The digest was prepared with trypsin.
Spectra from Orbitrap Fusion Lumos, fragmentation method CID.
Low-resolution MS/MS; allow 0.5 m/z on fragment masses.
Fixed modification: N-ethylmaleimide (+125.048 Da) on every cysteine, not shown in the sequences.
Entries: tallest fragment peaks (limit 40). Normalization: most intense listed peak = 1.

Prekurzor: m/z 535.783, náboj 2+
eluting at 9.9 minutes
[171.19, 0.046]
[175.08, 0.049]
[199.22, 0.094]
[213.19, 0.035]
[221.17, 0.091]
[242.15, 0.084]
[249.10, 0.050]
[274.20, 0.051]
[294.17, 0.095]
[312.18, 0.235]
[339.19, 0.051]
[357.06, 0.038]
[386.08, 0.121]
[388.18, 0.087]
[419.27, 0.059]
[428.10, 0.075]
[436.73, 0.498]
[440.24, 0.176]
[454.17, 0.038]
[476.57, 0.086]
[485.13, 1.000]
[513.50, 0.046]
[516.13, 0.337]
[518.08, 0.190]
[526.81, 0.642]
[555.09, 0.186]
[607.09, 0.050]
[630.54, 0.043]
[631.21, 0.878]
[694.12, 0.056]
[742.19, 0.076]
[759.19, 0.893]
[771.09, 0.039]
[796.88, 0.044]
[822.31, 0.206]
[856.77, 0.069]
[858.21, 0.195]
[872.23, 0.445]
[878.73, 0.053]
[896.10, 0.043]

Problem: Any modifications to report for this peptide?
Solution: No reportable modification.

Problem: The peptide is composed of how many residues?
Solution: Length: 9 residues.

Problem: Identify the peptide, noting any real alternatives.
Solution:
* TPLQDQNVR (99%)

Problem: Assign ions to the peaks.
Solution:
mz,ion
171.19,a2
175.08,y1
199.22,b2
274.20,y2
294.17,b3-H2O
312.18,b3
388.18,y3
436.73,y7(2+)
440.24,b4
485.13,y8(2+)
516.13,y4
526.81,p-H2O(2+)
555.09,b5
631.21,y5
742.19,y6-NH3
759.19,y6
872.23,y7

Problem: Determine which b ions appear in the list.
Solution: b2, b3, b4 and b5.

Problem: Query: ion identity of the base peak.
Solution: It is y8(2+) at m/z 485.13: the last 8 residues (PLQDQNVR), charge 2+.